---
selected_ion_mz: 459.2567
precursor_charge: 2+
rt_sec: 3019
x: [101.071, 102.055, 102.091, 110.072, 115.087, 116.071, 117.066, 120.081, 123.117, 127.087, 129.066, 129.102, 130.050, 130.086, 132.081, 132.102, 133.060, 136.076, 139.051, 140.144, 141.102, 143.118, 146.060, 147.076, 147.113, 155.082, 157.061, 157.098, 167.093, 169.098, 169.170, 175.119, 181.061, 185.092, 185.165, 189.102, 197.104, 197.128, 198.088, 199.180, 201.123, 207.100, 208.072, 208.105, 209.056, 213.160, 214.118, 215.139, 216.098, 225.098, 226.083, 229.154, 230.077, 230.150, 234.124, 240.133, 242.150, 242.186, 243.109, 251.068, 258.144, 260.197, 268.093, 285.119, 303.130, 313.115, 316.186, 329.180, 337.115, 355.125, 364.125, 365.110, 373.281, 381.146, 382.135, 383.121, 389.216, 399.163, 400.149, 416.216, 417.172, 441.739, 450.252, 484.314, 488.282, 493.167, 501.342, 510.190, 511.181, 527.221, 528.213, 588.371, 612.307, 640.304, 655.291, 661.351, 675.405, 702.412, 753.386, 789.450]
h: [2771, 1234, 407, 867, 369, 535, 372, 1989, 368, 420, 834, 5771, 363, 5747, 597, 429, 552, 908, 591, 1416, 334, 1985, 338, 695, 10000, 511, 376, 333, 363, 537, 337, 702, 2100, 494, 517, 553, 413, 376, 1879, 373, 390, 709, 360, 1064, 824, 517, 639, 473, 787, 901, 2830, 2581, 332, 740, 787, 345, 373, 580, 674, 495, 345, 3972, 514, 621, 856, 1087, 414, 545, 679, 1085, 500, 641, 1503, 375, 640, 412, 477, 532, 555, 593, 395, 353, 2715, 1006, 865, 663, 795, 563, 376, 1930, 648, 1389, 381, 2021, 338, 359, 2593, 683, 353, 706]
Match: QNSSQLLK
Confidence: very high
Calculated monoisotopic mass: 916.4978 Da
Precursor mass error: +1.1 ppm
Bond coverage: 7 of 7
Protein: Cystatin-M (CST6, Q15828)
Taxon: Homo sapiens
Order not fixed by the main ion series: none
Fragment annotation:
y1	147.11
y2	260.20
y3	373.28
y4	501.34
y5	588.37
y6	675.41
y7	789.45
b2	243.11
b4	417.17
y1-H2O	129.10
y1-NH3	130.09
y2-H2O	242.19
y4-NH3	484.31
b2-H2O	225.10
b2-NH3	226.08
b3-NH3	313.12
b4-H2O	399.16
b4-NH3	400.15
b5-H2O	527.22
b6-H2O	640.30
b7-H2O	753.39
a1	101.07
precursor-H2O++	450.25
SQ-H2O internal	198.09
SQ internal	216.10
QL internal	242.15
SSQ-H2O internal	285.12
SSQ internal	303.13
SQL internal	329.18
SSQL internal	416.22

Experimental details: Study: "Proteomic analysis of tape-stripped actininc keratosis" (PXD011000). This one is from Homo sapiens. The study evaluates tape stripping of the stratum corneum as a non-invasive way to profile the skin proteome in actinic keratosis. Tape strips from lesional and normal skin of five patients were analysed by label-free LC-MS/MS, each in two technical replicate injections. Cleaved with trypsin. Acquisition details: instrument Q Exactive, fragmentation HCD.